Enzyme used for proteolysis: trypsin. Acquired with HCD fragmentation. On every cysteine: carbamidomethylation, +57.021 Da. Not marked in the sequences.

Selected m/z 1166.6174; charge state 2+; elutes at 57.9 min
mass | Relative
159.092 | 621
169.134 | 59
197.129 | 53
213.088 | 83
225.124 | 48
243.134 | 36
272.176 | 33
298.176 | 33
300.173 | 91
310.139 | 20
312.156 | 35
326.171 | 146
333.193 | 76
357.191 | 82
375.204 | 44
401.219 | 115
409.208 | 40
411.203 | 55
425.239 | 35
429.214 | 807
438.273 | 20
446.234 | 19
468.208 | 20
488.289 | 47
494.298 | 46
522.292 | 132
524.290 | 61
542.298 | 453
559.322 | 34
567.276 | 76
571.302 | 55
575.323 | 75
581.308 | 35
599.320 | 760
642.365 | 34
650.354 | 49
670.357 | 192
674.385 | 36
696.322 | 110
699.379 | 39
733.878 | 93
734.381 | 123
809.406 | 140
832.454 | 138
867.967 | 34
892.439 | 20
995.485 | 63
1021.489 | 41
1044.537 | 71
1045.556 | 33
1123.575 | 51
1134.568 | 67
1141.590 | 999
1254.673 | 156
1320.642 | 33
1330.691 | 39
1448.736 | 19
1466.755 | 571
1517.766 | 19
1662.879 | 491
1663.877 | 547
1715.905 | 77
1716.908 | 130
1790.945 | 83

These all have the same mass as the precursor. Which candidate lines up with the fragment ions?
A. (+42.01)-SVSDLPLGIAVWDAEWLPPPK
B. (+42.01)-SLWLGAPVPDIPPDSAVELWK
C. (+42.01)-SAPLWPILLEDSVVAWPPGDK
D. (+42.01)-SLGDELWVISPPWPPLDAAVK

B

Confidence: very high
Marked peaks: 1141.590 = y10; 429.214 = b3; 599.320 = b5; 159.092 = W immonium; 1466.755 = y13; 1663.877 = y15 isotope; 1662.879 = y15; 542.298 = b4; 670.357 = b6; 1254.673 = y11; 326.171 = int PDI; 832.454 = y7; 522.292 = int PVPDI; 1716.908 = y16-H2O isotope; 734.381 = y13++ isotope; 401.219 = a3; 733.878 = y13++; 300.173 = int LW; 1790.945 = y17; 213.088 = int PD; 357.191 = int WLG; 1715.905 = y16-H2O; 333.193 = y2; 567.276 = int PPDSAV; 575.323 = y4; 1044.537 = y9; 524.290 = b4-H2O; 169.134 = int PV-CO; 571.302 = y10++; 411.203 = b3-H2O; 197.129 = int PV; 1123.575 = y10-H2O; 225.124 = b2-H2O; 409.208 = int PVPD; 243.134 = b2; 674.385 = y5; 581.308 = b5-H2O; 312.156 = int VPD; 425.239 = int VPDI; 642.365 = a6; 272.176 = int LW-CO; 1045.556 = y19++; 310.139 = int PPD; 468.208 = int PPDSA; 1448.736 = y13-H2O